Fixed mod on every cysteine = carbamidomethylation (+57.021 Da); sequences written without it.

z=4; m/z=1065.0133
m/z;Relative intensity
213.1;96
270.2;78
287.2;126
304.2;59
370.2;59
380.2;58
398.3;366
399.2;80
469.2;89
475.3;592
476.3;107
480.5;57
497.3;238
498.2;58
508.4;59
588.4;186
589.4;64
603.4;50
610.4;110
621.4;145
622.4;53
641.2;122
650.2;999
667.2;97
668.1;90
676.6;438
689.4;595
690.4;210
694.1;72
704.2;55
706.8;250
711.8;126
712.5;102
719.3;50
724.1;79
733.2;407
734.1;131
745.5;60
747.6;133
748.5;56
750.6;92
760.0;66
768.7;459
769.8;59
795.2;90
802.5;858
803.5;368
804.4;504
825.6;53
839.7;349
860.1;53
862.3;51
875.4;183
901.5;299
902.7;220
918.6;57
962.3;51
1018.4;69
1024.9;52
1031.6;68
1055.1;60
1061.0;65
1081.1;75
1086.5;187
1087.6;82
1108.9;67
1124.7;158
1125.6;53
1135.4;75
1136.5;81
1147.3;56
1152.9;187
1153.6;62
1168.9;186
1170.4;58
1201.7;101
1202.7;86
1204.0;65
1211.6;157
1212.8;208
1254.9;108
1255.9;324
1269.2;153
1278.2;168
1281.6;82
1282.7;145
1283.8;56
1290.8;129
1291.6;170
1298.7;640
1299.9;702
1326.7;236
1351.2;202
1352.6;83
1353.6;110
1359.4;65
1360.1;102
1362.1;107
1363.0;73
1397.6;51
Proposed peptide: LCYVAHDFESELAAAASSSSLEKSYELPDGQVITIGNER
How sure: 99%
Theoretical neutral mass: 4256.0219 Da
Bonds covered: 18 of 38
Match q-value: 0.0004
From protein: Actin (act-5, O45815)
Marked peaks: {"650.2": "y12^2+", "802.5": "y7", "1298.7": "y12", "689.4": "y6", "475.3": "y4", "768.7": "b13^2+", "676.6": "b11^2+", "733.2": "b12^2+", "803.5": "y7 13C", "839.7": "b15^2+", "901.5": "y8", "902.7": "y8 13C", "690.4": "y6 13C", "1086.5": "y10", "588.4": "y5", "1124.7": "y20^2+", "1211.6": "y22^2+", "1290.8": "y24^2+", "287.2": "y2-17", "1362.1": "y26^2+ or b38^3+", "476.3": "y4 13C", "1201.7": "y11", "1202.7": "y11 13C", "1087.6": "y10 13C", "1281.6": "y12-17 or y24-18^2+", "1081.1": "y19^2+", "1135.4": "b9", "1359.4": "b25^2+", "589.4": "y5 13C", "304.2": "y2", "918.6": "b17^2+"}

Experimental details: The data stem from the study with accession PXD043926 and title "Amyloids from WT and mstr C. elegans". Organism of origin: Caenorhabditis elegans. Recorded for this sample: strain: N2; genotype: wild type; material: whole worms; time: young adult; extract: amyloid enrichment (water-recovered, NaCl-precipitated insoluble fraction). Protein digestion was performed with trypsin. Instrument = Orbitrap Fusion Lumos; fragmentation = HCD. Fragments were measured at unit resolution, so match them within 0.5 m/z.